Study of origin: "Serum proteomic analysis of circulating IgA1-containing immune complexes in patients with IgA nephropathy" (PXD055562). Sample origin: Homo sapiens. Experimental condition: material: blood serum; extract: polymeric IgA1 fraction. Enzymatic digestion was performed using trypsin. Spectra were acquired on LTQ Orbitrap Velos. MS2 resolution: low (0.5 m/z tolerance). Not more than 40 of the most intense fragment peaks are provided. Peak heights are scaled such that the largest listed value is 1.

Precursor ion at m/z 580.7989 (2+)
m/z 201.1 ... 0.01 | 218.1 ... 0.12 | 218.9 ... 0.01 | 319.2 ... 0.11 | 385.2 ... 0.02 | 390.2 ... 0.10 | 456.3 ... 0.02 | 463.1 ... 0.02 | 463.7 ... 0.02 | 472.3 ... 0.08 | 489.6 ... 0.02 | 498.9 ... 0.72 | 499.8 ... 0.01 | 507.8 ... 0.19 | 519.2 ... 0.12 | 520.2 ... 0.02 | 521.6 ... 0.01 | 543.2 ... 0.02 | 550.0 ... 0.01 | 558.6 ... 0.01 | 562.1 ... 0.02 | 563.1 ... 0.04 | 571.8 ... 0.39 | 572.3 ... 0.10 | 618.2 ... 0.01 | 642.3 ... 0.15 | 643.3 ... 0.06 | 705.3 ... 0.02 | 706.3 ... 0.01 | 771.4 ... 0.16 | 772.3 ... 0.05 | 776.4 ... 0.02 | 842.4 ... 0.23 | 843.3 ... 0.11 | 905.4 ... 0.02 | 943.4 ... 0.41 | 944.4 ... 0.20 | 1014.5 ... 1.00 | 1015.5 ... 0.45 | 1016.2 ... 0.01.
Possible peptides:
- GKDPTSGAKDGK | 35%
- RKEEVEENK | 15%
- none of these | 50%
Labelled peaks for the first candidate: y3 (319.2), b11-H2O++ (498.9), b11++ (507.8), y11-H2O++ (543.2), p-H2O++ (571.8), b7 (643.3), b9 (842.4), b9 isotope (843.3), b11 (1014.5), b11 isotope (1015.5)